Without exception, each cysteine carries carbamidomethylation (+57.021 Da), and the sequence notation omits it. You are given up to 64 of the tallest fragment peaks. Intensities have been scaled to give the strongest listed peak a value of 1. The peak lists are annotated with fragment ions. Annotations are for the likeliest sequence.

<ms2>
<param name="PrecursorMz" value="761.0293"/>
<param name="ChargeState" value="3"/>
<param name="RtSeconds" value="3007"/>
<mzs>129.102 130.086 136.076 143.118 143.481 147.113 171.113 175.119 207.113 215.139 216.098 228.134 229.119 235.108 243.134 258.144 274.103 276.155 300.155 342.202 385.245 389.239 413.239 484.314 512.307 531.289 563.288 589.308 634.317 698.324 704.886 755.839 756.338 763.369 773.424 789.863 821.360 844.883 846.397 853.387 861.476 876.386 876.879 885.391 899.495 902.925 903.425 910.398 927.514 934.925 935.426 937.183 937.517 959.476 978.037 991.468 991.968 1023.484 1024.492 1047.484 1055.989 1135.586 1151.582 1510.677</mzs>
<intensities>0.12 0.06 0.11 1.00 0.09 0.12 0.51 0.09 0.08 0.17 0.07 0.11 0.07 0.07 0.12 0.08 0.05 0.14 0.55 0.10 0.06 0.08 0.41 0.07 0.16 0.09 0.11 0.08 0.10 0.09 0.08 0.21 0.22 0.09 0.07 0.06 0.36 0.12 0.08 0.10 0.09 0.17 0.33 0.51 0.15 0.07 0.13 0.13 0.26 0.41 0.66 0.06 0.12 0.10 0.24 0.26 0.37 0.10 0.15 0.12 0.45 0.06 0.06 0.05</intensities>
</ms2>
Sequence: not identified
Measured neutral mass: 2280.066 Da

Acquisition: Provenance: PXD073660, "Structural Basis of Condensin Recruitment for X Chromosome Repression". The sample material stems from Caenorhabditis elegans. Conditions of this sample: treatment: BS3 cross-linking; dose: 0.5 mM BS3; extract: in-gel trypsin digest of cross-linked bands. The enzyme used for digestion was trypsin. The spectra were recorded on Orbitrap Ascend.